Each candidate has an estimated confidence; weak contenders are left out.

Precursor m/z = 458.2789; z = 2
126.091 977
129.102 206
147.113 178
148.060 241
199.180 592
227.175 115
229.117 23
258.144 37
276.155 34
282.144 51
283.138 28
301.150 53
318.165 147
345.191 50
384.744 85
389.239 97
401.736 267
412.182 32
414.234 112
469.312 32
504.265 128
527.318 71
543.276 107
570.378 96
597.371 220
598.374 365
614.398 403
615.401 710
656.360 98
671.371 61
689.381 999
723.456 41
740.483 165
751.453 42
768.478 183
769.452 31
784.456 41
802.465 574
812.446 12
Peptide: ILGKDLEK, probability 0.99
Modifications: none | Molecular formula: C41H74N10O13 | Mass error: -0.5 ppm | Intensity explained: 47% | Taxon: Homo sapiens | Observed mass: 914.543 Da
Peak identities: 129.102 -> y1-H2O | 147.113 -> y1 | 199.180 -> a2 | 227.175 -> b2 | 229.117 -> internal-DL | 258.144 -> y2-H2O | 276.155 -> y2 | 301.150 -> internal-GKD | 345.191 -> y6(2+) | 389.239 -> y3 | 401.736 -> y7(2+) | 414.234 -> internal-LGKD | 504.265 -> y4 | 527.318 -> b5 | 671.371 -> y6-H2O | 689.381 -> y6 | 784.456 -> y7-H2O | 802.465 -> y7

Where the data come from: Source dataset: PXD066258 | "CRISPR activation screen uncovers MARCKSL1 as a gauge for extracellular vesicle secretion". Species of origin: Homo sapiens. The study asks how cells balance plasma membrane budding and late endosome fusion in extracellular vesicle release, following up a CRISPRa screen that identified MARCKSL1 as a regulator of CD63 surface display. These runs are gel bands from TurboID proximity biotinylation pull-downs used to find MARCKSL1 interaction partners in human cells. The enzyme used for digestion was trypsin. Method used for fragmentation: HCD.